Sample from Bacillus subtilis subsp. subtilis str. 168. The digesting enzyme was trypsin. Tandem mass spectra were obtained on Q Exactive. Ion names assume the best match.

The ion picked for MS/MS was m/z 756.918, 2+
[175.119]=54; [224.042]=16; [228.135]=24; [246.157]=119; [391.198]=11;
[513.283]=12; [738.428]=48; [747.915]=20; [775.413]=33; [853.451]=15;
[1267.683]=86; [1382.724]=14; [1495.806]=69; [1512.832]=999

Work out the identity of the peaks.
[(175.119, "y1"), (246.157, "y2"), (738.428, "y6"), (853.451, "y7"), (228.135, "b2"), (391.198, "b3"), (775.413, "b6"), (513.283, "b8²⁺"), (1267.683, "b10"), (1382.724, "y11-NH3"), (747.915, "prec-H2O²⁺"), (1512.832, "prec")]

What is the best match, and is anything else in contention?
INYLRDHLIEAR
Estimated confidence: 99%
Not ruled out: none in contention

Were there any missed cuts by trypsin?
1 altogether: after R5.

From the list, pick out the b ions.
b2, b3, b6, b8 and b10.

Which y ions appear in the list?
y1, y2, y6 and y7.